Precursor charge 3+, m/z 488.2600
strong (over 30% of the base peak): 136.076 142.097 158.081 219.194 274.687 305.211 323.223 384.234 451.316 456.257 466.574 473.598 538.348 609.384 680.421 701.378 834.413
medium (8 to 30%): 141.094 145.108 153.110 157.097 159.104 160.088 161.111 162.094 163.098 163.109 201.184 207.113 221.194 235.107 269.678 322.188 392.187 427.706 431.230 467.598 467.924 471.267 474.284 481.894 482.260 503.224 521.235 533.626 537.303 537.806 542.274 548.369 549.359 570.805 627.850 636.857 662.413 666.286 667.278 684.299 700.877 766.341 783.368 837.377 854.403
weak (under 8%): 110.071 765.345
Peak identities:
451.316  y1+
538.348  y2+
269.678  y2++
609.384  y3+
680.421  y4+
235.107  b2+
521.235  b5+
684.299  b6+
783.368  b7+
854.403  b8+
662.413  y4-H2O+
503.224  b5-H2O+
666.286  b6-H2O+
667.278  b6-NH3+
765.345  b7-H2O+
766.341  b7-NH3+
837.377  b8-NH3+
207.113  a2+
482.260  prec-H2O+++
136.076  immonium Y
305.211  tag ion
Assignment: YANATYVAASK(itraq8), probability 99%
Modifications: an iTRAQ 8-plex tag on K11; Precursor mass error: -12.9 ppm; Cleavages seen: 7 of 10; From protein: ATP synthase subunit O, mitochondrial (PTTT1_LOCUS46706, A0A8J9SHL9); Protein's organism: Phaeodactylum tricornutum; Neutral mass: 1461.758 Da

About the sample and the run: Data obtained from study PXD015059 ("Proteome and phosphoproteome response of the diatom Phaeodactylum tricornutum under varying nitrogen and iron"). The specimen is from Phaeodactylum tricornutum. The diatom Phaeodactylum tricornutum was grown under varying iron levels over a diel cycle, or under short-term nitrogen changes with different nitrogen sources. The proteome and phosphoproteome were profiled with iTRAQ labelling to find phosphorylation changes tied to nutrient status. Conditions of this sample: material: cells. Proteolytic enzyme: trypsin. Run on LTQ Orbitrap Velos.